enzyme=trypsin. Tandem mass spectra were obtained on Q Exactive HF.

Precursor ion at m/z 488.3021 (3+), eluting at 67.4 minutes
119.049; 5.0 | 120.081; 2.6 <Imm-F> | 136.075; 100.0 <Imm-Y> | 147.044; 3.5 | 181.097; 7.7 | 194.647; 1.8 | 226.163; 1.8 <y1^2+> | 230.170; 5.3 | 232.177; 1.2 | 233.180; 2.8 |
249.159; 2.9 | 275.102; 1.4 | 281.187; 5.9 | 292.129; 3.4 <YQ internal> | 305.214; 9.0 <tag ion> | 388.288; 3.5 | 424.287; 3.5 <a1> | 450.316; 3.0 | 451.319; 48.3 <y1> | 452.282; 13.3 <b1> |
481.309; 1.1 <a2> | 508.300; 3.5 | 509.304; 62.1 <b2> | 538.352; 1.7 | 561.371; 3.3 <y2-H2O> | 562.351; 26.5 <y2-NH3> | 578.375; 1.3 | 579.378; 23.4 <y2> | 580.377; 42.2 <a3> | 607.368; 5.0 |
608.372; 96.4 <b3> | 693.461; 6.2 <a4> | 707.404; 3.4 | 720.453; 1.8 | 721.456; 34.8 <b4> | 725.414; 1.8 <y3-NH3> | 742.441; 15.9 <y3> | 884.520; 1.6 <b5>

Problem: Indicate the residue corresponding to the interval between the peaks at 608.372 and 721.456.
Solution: Between the peaks lies a gap of 113.084, matching leucine or isoleucine (L/I), for which the residue mass is 113.084.

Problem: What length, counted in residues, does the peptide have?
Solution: Length: 7 residues.

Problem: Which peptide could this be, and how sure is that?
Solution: (+304.21)-FGVIYQK(+304.21) (0.99)

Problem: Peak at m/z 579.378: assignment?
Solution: Assignment for m/z 579.378: y2, i.e. the last 2 residues (QK), charge 1+.

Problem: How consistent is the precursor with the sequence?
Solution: Against the calculated m/z of 488.3020, the error is +0.3 ppm.

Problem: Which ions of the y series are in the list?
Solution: y1, y2 and y3.

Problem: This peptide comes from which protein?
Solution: RAP1 GTPase activating protein 2 (Rap1gap2, A0A8I6AMZ1), residues 339 to 345 (other genes whose proteins hold it: 2).